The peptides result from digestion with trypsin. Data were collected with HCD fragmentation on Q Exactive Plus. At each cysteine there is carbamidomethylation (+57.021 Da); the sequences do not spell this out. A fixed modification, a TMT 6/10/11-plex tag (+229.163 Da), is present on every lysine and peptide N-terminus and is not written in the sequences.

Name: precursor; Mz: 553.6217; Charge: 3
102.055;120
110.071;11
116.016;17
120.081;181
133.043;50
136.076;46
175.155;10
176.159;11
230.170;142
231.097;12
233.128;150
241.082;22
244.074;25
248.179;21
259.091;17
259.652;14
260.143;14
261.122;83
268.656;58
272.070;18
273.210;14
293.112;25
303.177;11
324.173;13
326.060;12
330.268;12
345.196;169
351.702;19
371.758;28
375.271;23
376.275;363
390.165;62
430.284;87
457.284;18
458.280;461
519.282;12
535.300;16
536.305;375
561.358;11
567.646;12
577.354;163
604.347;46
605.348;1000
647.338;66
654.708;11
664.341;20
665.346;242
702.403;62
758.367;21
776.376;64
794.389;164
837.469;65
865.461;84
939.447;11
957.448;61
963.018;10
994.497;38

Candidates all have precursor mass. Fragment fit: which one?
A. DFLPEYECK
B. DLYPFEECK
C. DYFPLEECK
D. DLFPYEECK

The answer is DLFPYEECK, option D.

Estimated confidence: confident, 99%
Matched peaks:
- 376.275: y1+
- 536.305: y2+
- 268.656: y2++
- 665.346: y3+
- 794.389: y4+
- 957.448: y5+
- 345.196: b1+
- 458.280: b2+
- 605.348: b3+
- 702.403: b4+
- 865.461: b5+
- 994.497: b6+
- 519.282: y2-NH3+
- 260.143: y2-NH3++
- 647.338: y3-H2O+
- 324.173: y3-H2O++
- 776.376: y4-H2O+
- 939.447: y5-H2O+
- 430.284: a2+
- 577.354: a3+
- 837.469: a5+
- 231.097: int(EE-CO)
- 233.128: int(PY-CO)
- 241.082: int(EE-H2O)
- 259.091: int(EE)
- 261.122: int(PY)
- 293.112: int(YE)
- 390.165: int(PYE)
- 102.055: immonium E
- 120.081: immonium F
- 133.043: immonium C(cam)
- 136.076: immonium Y
- 230.170: tag ion